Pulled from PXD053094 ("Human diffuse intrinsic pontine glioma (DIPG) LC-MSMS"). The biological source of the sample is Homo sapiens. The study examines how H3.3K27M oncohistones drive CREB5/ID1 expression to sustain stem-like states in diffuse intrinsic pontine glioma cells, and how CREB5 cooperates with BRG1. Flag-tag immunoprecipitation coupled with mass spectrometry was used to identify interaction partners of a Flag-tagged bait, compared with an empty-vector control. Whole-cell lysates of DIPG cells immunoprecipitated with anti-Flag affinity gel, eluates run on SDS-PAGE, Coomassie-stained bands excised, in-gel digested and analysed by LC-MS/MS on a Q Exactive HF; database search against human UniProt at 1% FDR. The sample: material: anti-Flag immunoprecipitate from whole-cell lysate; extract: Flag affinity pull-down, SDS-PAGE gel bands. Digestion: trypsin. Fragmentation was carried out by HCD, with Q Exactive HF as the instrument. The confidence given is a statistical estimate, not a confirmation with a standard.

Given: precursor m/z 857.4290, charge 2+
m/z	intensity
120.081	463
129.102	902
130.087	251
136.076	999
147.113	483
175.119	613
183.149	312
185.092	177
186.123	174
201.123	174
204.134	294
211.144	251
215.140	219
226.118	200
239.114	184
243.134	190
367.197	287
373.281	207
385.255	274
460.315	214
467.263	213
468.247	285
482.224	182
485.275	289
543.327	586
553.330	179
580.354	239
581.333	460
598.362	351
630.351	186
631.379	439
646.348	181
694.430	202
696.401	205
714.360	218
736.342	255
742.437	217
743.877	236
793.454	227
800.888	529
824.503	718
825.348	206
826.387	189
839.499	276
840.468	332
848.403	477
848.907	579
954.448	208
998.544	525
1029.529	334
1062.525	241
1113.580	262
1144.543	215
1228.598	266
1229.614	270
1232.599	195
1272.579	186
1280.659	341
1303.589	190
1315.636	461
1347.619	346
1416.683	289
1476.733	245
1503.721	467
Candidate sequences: {"LPSTSDDC(+71.04)PAIGTPLR": "secure, 99%"}
Formula: C72H120N20O26S | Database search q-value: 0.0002 | Protein: Mediator of RNA polymerase II transcription subunit 1 (MED1, Q15648) | Protein's organism: Homo sapiens | Neutral mass: 1712.843 Da | Residues whose order the peaks leave open: P9-I11, G12-T13, P14-L15
Peaks accounted for:
824.50 → y8
175.12 → y1
543.33 → y5
848.91 → parent-NH3 2+
800.89 → y15 2+
998.54 → y9
1503.72 → y14
1315.64 → y12
183.15 → a2
1416.68 → y13
468.25 → b5-H2O
385.26 → y3
1228.60 → y11
1113.58 → y10
211.14 → b2